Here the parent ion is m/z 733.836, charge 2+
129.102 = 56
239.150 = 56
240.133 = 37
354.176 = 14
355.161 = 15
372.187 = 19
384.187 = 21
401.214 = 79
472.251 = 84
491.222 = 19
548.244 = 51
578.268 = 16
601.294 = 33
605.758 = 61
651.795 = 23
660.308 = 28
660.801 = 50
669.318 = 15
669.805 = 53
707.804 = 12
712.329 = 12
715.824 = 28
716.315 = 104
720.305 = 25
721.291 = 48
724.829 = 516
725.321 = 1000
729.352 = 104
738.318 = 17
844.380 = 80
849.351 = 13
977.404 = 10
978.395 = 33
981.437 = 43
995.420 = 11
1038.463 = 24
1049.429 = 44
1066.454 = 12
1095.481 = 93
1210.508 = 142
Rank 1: QKDGGHDQEAPRE
Conf.: 0.99
Competing matches: none
Modified residues: none
Theoretical neutral mass: 1465.6546 Da
Backbone bonds with an ion: 11 of 12
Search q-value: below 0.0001
Protein match: Uncharacterized protein (Amuc_1959, B2UNQ6)
Location: 64-76
Taxon: Akkermansia muciniphila
Observed mass: 1465.657 Da
Assignments: 239.150 (b_2-H2O), 240.133 (b_2-NH3), 354.176 (b_3-H2O), 355.161 (b_3-NH3), 372.187 (b_3), 384.187 (y_3-NH3), 401.214 (y_3), 472.251 (y_4), 491.222 (y_8++), 548.244 (y_10++), 601.294 (y_5), 605.758 (y_11++), 651.795 (b_12-NH3++), 660.308 (b_12++), 660.801 (y_12-H2O++), 669.805 (y_12++), 712.329 (y_6-NH3), 720.305 (b_7-H2O), 721.291 (b_7-NH3), 724.829 (p-H2O++), 725.321 (p-NH3++), 729.352 (y_6), 738.318 (b_7), 844.380 (y_7), 849.351 (b_8-NH3), 977.404 (b_9-H2O), 978.395 (b_9-NH3), 981.437 (y_8), 995.420 (b_9), 1038.463 (y_9), 1049.429 (b_10-NH3), 1066.454 (b_10), 1095.481 (y_10), 1210.508 (y_11)

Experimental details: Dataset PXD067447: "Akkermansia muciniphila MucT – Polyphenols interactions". Taxon: Akkermansia muciniphila ATCC BAA-835. Recorded for this sample: strain: MucT (ATCC BAA-835); material: cells; medium: basal medium; treatment: vehicle control; time: 21 h. enzyme=trypsin. Fragmentation by HCD; spectra measured on Orbitrap Exploris 480.